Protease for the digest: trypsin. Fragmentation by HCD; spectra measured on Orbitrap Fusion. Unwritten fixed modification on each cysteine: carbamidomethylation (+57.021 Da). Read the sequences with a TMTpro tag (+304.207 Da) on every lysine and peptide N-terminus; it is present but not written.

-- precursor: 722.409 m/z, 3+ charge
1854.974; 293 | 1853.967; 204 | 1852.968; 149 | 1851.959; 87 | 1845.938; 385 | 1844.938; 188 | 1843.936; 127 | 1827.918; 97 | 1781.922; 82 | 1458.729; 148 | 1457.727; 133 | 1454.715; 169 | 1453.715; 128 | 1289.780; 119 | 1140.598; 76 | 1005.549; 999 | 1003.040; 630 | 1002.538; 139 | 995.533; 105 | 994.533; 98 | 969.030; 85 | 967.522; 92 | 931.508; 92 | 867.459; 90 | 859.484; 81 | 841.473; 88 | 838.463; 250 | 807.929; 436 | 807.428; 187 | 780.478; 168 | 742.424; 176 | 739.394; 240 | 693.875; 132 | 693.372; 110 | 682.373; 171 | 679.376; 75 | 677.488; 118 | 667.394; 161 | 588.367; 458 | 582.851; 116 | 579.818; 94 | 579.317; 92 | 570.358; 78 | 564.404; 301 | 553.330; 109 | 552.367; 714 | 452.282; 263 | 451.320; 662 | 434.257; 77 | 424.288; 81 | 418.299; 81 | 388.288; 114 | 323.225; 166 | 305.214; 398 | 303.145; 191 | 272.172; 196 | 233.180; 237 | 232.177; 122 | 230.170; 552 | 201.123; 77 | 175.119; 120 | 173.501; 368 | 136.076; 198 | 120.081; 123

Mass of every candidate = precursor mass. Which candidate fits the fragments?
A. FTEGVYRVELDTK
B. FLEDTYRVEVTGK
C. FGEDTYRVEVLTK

It's A: FTEGVYRVELDTK. b and y ions that find a matching peak: 14 for A, 2 for B and 4 for C.

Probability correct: 0.99
Assignments: 451.320 y1, 552.367 y2, 667.394 y3, 780.478 y4, 582.851 y7++, 742.424 y10++, 452.282 b1, 553.330 b2, 682.373 b3, 739.394 b4, 838.463 b5, 579.317 b7++, 693.372 b9++, 807.428 b11++, 1140.598 b7-NH3, 424.288 a1, 120.081 imm(F), 136.076 imm(Y), 305.214 tag ion, 579.818 b7++ iso1, 693.875 b9++ iso1